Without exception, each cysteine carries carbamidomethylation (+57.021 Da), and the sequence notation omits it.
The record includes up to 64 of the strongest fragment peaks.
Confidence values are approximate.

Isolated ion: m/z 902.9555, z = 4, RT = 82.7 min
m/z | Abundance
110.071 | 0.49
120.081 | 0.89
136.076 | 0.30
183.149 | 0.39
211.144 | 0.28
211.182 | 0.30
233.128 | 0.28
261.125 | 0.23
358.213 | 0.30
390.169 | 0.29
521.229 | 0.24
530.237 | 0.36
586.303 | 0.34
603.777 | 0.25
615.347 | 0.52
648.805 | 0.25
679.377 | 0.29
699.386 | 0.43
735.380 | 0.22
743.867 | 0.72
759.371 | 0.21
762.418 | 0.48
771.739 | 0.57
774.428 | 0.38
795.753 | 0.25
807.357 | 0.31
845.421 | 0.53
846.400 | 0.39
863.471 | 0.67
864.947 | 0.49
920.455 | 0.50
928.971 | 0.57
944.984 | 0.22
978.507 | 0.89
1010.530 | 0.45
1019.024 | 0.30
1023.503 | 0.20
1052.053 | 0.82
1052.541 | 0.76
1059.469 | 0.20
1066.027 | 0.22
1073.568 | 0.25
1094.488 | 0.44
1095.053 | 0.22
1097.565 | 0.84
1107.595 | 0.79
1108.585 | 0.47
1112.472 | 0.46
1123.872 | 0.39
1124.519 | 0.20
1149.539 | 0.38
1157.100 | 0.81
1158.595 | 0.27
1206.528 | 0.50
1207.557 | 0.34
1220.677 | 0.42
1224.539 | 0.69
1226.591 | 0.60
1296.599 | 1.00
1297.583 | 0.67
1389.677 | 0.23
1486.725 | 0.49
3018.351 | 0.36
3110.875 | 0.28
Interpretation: SDLFFHDYSIAPLFVQENYLHVKPVAAGGDMK
Posterior probability: 90%
Other contenders: none
Chemical formula: C168H246N40O47S | Theoretical neutral mass: 3607.7810 Da | Explained intensity: 37%
Assignments: b11 (1296.599) | y18++ (978.507) | F immonium (120.081) | y19++ (1052.053) | y21++ (1157.100) | y17++ (928.971) | y21+++ (771.739) | y9 (845.421) | y17-NH3++ (920.455) | H immonium (110.071) | y16++ (864.947) | y20++ (1108.585) | b9 (1112.472) | b21+++ (846.400) | b10-H2O (1207.557) | Y immonium (136.076) | internal PLF (358.213) | b11++ (648.805) | y2-NH3 (261.125)

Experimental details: The origin of the sample is Mus musculus. The sample: material: primary myoblasts; genotype: floxed control (Tnf flox); time: 2 days differentiation; extract: nuclear protein fraction. The peptides come from proteins digested with trypsin. Spectra were acquired by HCD fragmentation; the instrument was Orbitrap Exploris 480.